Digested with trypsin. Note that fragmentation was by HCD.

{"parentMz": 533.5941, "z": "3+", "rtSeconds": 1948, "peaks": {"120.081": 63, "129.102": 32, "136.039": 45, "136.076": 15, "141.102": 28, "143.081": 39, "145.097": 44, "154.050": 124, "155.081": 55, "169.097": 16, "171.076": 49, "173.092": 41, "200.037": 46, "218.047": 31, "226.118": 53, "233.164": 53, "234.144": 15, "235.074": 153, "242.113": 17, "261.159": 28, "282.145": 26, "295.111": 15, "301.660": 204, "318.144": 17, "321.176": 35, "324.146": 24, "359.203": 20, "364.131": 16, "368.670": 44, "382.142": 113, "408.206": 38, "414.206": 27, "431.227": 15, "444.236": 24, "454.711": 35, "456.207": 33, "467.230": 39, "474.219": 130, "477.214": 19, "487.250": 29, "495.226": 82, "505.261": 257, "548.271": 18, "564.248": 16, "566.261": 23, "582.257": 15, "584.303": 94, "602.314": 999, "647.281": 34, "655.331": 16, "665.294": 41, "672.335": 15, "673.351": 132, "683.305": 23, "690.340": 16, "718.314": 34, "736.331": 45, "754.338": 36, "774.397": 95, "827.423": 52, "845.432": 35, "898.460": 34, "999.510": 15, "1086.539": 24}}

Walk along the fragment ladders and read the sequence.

Neutral mass 1597.760 Da (precursor m/z 533.5941, 3+).

y series (read from the C-terminus; start 19.018, water plus a proton):
y2 234.144: +215.126 = maybe K + S; order not shown
y3 321.176: +87.032 = S
y4 408.206: +87.030 = S
y5 505.261: +97.055 = P
y6 602.314: +97.053 = P
y7 673.351: +71.037 = A
y8 774.397: +101.046 = T
y9 845.432: +71.035 = A
From the last y ion up to MH+: 753.34 = a gap that this step does not resolve

b ions: N-terminus first, starting mass one proton (1.007):
b2 235.074: +234.067 = maybe M(+15.99) + S; order not shown
b3 382.142: +147.068 = F
b4 495.226: +113.084 = L/I
b5 582.257: +87.031 = S
b6 683.305: +101.048 = T
b7 754.338: +71.033 = A

So far the sequence reads [234.067 Da]FLSTAATAPPSS[215.126 Da], with masses in place of the unread parts. Each L may be isoleucine.

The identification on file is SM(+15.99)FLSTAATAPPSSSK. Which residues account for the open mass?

234.067 Da is SM(+15.99), whose residues add up to 234.067.
215.126 Da is SK, whose residues add up to 215.127.
The whole peptide comes to 1597.766 Da, against 1597.760 measured.

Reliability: secure
Explained peaks: 120.081 immonium F | 129.102 y1-H2O | 141.102 internal AP-CO | 143.081 internal AA | 145.097 internal TA-CO | 155.081 internal TA-H2O | 169.097 internal AP | 171.076 b2-CH4SO | 173.092 internal TA | 233.164 internal FL-CO | 234.144 y2 | 235.074 b2 | 261.159 internal FL | 282.145 internal PPS | 295.111 internal M(+15.99)F | 301.660 y6^2+ | 318.144 b3-CH4SO | 321.176 y3 | 364.131 b3-H2O | 382.142 b3 | 408.206 y4 | 431.227 b4-CH4SO | 456.207 internal PPSSS | 467.230 a4 | 477.214 b4-H2O | 487.250 y5-H2O | 495.226 b4 | 505.261 y5 | 564.248 b5-H2O | 582.257 b5 | 584.303 y6-H2O | 602.314 y6 | 665.294 b6-H2O | 673.351 y7 | 683.305 b6 | 690.340 b7-CH4SO | 736.331 b7-H2O | 754.338 b7 | 774.397 y8 | 827.423 y9-H2O | 845.432 y9 | 898.460 y10-H2O | 999.510 y11-H2O | 1086.539 y12-H2O